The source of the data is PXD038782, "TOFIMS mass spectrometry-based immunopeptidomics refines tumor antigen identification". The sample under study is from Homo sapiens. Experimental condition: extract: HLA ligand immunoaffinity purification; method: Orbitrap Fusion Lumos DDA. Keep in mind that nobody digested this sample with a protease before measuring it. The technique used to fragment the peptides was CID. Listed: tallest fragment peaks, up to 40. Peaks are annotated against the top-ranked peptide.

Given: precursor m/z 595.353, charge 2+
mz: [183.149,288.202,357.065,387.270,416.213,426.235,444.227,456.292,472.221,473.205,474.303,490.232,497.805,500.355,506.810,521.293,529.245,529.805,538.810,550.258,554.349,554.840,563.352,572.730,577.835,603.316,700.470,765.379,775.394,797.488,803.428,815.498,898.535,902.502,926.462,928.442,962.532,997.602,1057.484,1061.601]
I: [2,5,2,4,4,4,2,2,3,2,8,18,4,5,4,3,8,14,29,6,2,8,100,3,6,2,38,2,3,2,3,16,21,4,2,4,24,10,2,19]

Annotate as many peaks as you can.
y2 at 288.20; y3 at 387.27; y4 at 500.36; y6 at 700.47; y7 at 815.50; y8 at 962.53; y9 at 1061.60; b4 at 490.23; b5 at 603.32; b7 at 803.43; b8 at 902.50; b9^2 at 529.81; y7-18 at 797.49; y8-64 at 898.54; y9-64 at 997.60; b4-64 at 426.24; b4-18 at 472.22; b4-17 at 473.21; b9-17^2 at 521.29; prec-64^2 at 563.35; int. SIVR at 456.29

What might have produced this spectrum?
KVM[+15.9949]DLSIVRL (near certain, 99%)

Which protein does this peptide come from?
Nuclear factor NF-kappa-B p100 subunit (NFKB2, Q00653), residues 183 to 192.

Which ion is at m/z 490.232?
The peak at m/z 490.232 is b4: the first 4 residues (KVMD), charge 1+.

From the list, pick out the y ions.
y2, y3, y4, y6, y7, y8 and y9.